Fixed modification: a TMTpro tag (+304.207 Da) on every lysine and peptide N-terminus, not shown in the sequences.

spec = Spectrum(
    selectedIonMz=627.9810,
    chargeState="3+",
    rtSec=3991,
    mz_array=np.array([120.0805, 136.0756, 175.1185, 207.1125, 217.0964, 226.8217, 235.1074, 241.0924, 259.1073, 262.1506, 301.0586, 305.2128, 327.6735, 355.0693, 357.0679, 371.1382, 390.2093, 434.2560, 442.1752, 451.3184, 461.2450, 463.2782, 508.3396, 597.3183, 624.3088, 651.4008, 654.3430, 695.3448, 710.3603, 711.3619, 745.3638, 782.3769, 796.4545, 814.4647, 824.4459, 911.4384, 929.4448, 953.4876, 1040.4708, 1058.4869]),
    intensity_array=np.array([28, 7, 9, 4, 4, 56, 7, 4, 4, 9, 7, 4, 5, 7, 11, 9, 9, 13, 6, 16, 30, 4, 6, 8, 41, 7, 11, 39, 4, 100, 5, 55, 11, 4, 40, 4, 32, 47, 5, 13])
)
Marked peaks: y1+ 175.1185, y2+ 262.1506, y3+ 390.2093, y4+ 461.2450, y5+ 624.3088, y6+ 695.3448, y7+ 782.3769, y8+ 929.4448, y9+ 1058.4869, b1+ 434.2560, b2+ 597.3183, b3+ 654.3430, b4+ 711.3619, b5+ 824.4459, b6+ 953.4876, y8-H2O+ 911.4384, y9-H2O+ 1040.4708, a5+ 796.4545, int FS-CO 207.1125, int FS-H2O 217.0964, int FS 235.1074, F immonium 120.0805, Y immonium 136.0756, tag ion 305.2128
Best hit: EYGGLEFSAYAQSR [confident]
Elemental formula: C78[13C]7H125N19[15N]2O27
Explained intensity: 77%
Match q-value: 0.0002

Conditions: enzyme=trypsin. These spectra were measured on Orbitrap Fusion Lumos.